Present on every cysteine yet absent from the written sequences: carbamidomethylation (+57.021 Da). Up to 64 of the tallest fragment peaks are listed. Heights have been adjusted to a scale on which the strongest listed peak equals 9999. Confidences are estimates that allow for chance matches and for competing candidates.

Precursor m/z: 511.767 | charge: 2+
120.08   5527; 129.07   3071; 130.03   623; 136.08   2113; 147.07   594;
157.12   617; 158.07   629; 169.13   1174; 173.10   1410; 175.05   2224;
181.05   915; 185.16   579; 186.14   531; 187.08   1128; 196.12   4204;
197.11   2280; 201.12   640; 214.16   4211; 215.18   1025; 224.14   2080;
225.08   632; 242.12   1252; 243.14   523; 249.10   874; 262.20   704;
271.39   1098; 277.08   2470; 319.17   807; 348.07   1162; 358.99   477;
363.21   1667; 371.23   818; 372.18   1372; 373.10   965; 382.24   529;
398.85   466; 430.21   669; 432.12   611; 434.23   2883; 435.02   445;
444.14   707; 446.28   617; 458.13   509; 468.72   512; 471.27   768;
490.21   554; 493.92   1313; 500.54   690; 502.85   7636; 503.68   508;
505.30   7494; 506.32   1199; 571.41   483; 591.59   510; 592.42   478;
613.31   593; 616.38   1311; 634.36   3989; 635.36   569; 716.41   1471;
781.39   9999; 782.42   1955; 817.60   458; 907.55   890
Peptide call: QIFEAATSR 99%
Molecular formula: C44H71N13O15
Calculated mass: 1021.5193 Da
Protein: CarD family transcriptional regulator (HKX05_11420, A0A147I1U9)
Precursor neutral mass: 1021.519 Da
Residues whose order the peaks leave open: Q1-I2
Ion assignments: 175.05 y1 | 262.20 y2 | 363.21 y3 | 434.23 y4 | 505.30 y5 | 634.36 y6 | 781.39 y7 | 242.12 b2 | 157.12 y1-H2O | 158.07 y1-NH3 | 616.38 y6-H2O | 224.14 b2-H2O | 371.23 b3-H2O | 372.18 b3-NH3 | 571.41 b5-H2O | 214.16 a2 | 502.85 precursor-H2O^2+ | 120.08 immonium F | 506.32 y5 13C | 635.36 y6 13C | 782.42 y7 13C

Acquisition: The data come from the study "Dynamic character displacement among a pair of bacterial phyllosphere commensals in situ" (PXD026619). The study covers Rhizobium sp. Leaf68 and Sphingomonas sp. Leaf257. The proteins had been digested by trypsin. Mass spectrometer Orbitrap Fusion, fragmentation HCD. Low-resolution MS/MS; allow 0.5 m/z on fragment masses.